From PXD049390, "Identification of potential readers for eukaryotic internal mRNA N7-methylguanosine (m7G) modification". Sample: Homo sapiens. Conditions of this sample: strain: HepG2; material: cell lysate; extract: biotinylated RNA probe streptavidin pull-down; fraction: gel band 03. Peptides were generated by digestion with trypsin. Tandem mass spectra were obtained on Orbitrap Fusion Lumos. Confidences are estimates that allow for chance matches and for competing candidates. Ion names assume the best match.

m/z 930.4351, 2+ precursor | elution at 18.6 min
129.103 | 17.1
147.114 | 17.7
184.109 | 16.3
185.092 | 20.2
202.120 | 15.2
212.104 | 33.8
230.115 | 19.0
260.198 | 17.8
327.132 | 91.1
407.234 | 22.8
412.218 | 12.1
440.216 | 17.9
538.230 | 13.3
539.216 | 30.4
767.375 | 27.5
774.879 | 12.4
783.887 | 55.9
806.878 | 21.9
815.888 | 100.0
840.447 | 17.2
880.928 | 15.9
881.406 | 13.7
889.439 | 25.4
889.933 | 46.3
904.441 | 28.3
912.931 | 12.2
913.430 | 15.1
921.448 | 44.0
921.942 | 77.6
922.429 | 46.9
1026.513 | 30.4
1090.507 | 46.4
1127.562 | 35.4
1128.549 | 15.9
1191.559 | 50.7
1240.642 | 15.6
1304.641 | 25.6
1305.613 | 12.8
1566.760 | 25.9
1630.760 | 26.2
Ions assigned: 147.11 is y1 | 260.20 is y2 | 407.23 is y3 | 767.38 is y6 | 904.44 is y7 | 1090.51 is y9 | 1191.56 is y10 | 1304.64 is y11 | 1630.76 is y14 | 815.89 is y14^2 | 230.12 is b2 | 129.10 is y1-H2O | 840.45 is y7-CH4SO | 1026.51 is y9-CH4SO | 1127.56 is y10-CH4SO | 1240.64 is y11-CH4SO | 1566.76 is y14-CH4SO | 783.89 is y14-CH4SO^2 | 806.88 is y14-H2O^2 | 212.10 is b2-H2O | 538.23 is b5-H2O | 539.22 is b5-NH3 | 202.12 is a2 | 327.13 is internal PND | 440.22 is internal PNDL
Possible peptides: {"QTPNDLTGEHSC[Carbamidomethyl]IM[Oxidation]LK": "confident, 99%"}
Chemical formula: C76H126N22O28S2
Bonds covered: 9 of 15
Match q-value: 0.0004
Protein: RNA cytidine acetyltransferase (NAT10, Q9H0A0)
Protein's organism: Homo sapiens
Observed mass: 1858.856 Da
Residues whose order the peaks leave open: Q1-T2, P3-D5, G8-E9, S11-I13